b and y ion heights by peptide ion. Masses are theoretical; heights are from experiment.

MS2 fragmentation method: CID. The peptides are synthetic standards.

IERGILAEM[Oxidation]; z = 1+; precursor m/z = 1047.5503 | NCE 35
366.133 1 y3
399.235 10 b3
456.257 2 b4
479.217 2 y4
569.341 4 b5
592.301 1 y5
649.323 2 y6
682.425 6 b6
753.462 9 b7
805.424 26 y7
882.504 100 b8
934.466 1 y8

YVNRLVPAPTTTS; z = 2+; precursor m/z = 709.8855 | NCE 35
207.098 1 y2
263.139 1 b2
308.145 1 y3
373.221 1 b6(2+)
377.182 1 b3
409.193 1 y4
457.266 1 b8(2+)
506.246 21 y5
533.283 1 b4
556.317 1 b10(2+)
577.283 2 y6
606.840 4 b11(2+)
628.354 1 y12(2+)
646.367 6 b5
657.364 12 b12(2+)
674.336 92 y7
745.436 100 b6
773.404 5 y8
842.488 2 b7
886.488 1 y9
913.525 26 b8
1010.578 1 b9
1042.589 1 y10
1111.626 3 b10
1156.632 1 y11
1212.674 2 b11
1313.721 1 b12

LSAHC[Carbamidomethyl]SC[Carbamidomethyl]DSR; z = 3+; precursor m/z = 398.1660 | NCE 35
175.119 1 y1
189.093 1 y3(2+)
201.123 7 b2
205.113 1 b4(2+)
262.151 21 y2
269.108 1 y4(2+)
272.160 1 b3
285.129 1 b5(2+)
312.624 1 y5(2+)
328.645 1 b6(2+)
377.178 7 y3
392.639 15 y6(2+)
408.660 1 b7(2+)
409.219 3 b4
461.169 7 y7(2+)
466.173 18 b8(2+)
496.687 64 y8(2+)
509.689 1 b9(2+)
537.209 3 y4
540.203 100 y9(2+)
569.250 1 b5
624.241 1 y5
656.282 1 b6
784.271 2 y6

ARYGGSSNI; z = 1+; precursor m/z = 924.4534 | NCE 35
391.209 19 b3
420.209 6 y4
448.230 8 b4
477.230 12 y5
505.252 13 b5
534.252 5 y6
592.284 20 b6
679.316 50 b7
697.315 82 y7
793.359 100 b8
853.416 5 y8

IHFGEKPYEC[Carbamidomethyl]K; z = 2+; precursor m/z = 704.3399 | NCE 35
251.150 42 b2
307.143 17 y2
398.219 27 b3
405.219 1 b7(2+)
436.186 5 y3
455.240 4 b4
477.223 1 y7(2+)
505.734 1 y8(2+)
551.272 1 b9(2+)
579.268 28 y9(2+)
584.283 21 b5
599.249 5 y4
631.287 14 b10(2+)
647.798 79 y10(2+)
696.302 49 y5
712.378 7 b6
809.430 3 b7
824.397 18 y6
953.440 5 y7
972.494 7 b8
1010.461 44 y8
1101.536 32 b9
1157.530 100 y9
1261.567 4 b10
1294.589 1 y10

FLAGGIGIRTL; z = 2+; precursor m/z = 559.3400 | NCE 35
233.150 42 y2
261.160 39 b2
332.197 11 b3
365.235 1 y7(2+)
389.218 43 b4
389.251 43 y3
429.264 14 y9(2+)
443.269 5 b9(2+)
446.240 34 b5
485.806 5 y10(2+)
493.793 45 b10(2+)
502.335 17 y4
616.345 8 b7
672.440 15 y6
729.429 24 b8
729.462 24 y7
786.483 35 y8
857.520 100 y9
885.531 19 b9
970.604 1 y10
986.578 2 b10

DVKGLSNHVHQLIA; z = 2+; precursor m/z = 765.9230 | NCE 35
215.103 1 b2
316.223 1 y3
343.198 1 b3
400.219 1 b4
409.238 1 y7(2+)
426.222 1 b8(2+)
444.282 1 y4
466.259 1 y8(2+)
513.303 3 b5
544.286 2 b10(2+)
566.317 1 y10(2+)
581.341 5 y5
600.335 3 b6
608.315 14 b11(2+)
658.875 7 y12(2+)
664.857 51 b12(2+)
680.409 2 y6
708.410 8 y13(2+)
714.378 1 b7
721.399 100 b13(2+)
817.468 2 y7
851.437 2 b8
931.511 1 y8
950.505 6 b9
1018.543 4 y9
1087.564 6 b10
1131.627 1 y10
1188.648 4 y11
1215.623 1 b11
1316.743 1 y12
1328.707 1 b12

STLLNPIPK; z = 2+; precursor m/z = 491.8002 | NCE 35
147.113 3 y1
189.087 27 b2
244.166 73 y2
302.171 23 b3
341.218 2 y6(2+)
357.250 2 y3
397.760 58 y7(2+)
415.255 41 b4
448.284 5 y8(2+)
454.302 44 y4
529.298 20 b5
568.345 91 y5
626.351 3 b6
681.429 100 y6
739.435 65 b7
794.513 91 y7
836.488 9 b8
895.561 1 y8

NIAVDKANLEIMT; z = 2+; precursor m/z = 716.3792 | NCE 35
228.134 3 b2
251.106 10 y2
299.171 5 b3
321.184 1 b6(2+)
364.190 3 y3
398.240 4 b4
460.250 1 y8(2+)
470.267 4 b9(2+)
493.233 8 y4
513.267 3 b5
534.788 19 b10(2+)
567.297 1 y10(2+)
591.330 100 b11(2+)
606.317 4 y5
641.362 6 b6
656.850 51 b12(2+)
659.358 3 y12(2+)
720.360 1 y6
791.397 2 y7
826.442 6 b8
919.492 1 y8
939.526 20 b9
1034.519 6 y9
1068.568 25 b10
1133.587 5 y10
1181.652 41 b11
1204.624 8 y11
1312.693 1 b12
1317.708 1 y12

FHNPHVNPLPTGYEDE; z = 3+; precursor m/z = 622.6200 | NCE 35
200.092 1 b3(2+)
263.087 12 y2
285.135 1 b2
317.148 1 b5(2+)
366.682 1 b6(2+)
392.130 5 y3
399.178 1 b3
423.704 2 b7(2+)
472.230 1 b8(2+)
496.230 1 b4
528.772 45 b9(2+)
555.193 2 y4
577.299 2 b10(2+)
612.215 3 y5
627.823 3 b11(2+)
633.289 1 b5
656.333 12 b12(2+)
713.262 1 y6
732.358 1 b6
734.341 3 y13(2+)
737.865 30 b13(2+)
791.363 1 y14(2+)
802.386 100 b14(2+)
810.315 14 y7
846.401 1 b7
859.892 75 y15(2+)
859.900 75 b15(2+)
923.399 1 y8
943.453 1 b8
1020.452 1 y9
1056.537 1 b9
1134.495 1 y10
1233.563 1 y11

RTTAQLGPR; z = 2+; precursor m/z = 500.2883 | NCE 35
175.119 53 y1
221.642 3 y4(2+)
258.156 13 b2
272.172 36 y2
285.672 3 y5(2+)
321.190 6 y6(2+)
329.193 16 y3
359.204 14 b3
364.706 56 b7(2+)
413.233 24 b8(2+)
422.238 30 y8(2+)
430.241 32 b4
442.277 35 y4
558.299 71 b5
570.336 26 y5
641.373 25 y6
671.383 69 b6
728.405 78 b7
742.421 40 y7
825.458 61 b8
843.468 100 y8